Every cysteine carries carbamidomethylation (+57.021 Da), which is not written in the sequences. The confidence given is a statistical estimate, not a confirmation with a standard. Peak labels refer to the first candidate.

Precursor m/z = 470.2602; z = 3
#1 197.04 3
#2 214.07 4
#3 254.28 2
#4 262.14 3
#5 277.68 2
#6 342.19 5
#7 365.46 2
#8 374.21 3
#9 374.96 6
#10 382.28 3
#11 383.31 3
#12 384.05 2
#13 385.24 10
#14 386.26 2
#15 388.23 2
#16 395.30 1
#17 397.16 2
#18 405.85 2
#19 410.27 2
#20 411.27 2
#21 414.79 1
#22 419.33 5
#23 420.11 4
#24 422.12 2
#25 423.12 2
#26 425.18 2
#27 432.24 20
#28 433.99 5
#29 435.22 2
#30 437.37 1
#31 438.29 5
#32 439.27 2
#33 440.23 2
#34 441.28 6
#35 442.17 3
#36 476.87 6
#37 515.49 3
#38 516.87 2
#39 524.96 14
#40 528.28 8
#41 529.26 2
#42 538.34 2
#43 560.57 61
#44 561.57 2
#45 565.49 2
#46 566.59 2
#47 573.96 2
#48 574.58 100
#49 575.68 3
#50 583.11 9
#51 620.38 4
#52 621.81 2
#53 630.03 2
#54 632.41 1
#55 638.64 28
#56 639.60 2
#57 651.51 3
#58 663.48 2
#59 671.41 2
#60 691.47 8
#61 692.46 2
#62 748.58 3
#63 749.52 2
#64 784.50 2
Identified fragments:
214.07 b2
262.14 y2
342.19 b3
432.24 y8-H2O++
441.28 y8++
476.87 y9++
524.96 b10++
528.28 b5
529.26 b5 13C
574.58 b11++
638.64 b12++
671.41 y6
784.50 y7
Peptide candidates:
* GRQDAPIRPGVKD 0.99
Modified residues: none
Formula: C59H101N21O19
Calculated mass: 1407.7583 Da
Precursor mass error: +0.4 ppm
Cleavages seen: 9 of 12
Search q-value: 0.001
Protein: Phospho-2-dehydro-3-deoxyheptonate aldolase, tyrosine-inhibited (aro4, Q9UT09)
Organism: Schizosaccharomyces pombe
Termini: one end was not made by the enzyme

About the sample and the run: The sample is from Schizosaccharomyces pombe OY26. Experimental condition: strain: oy26; material: whole cell lysate; extract: in-gel digest with GluC. Proteins were subjected to digestion with Glu-C. Instrument used: LTQ Orbitrap Elite. Fragmentation used: CID. Fragment masses are of low resolution, good to about 0.5 m/z.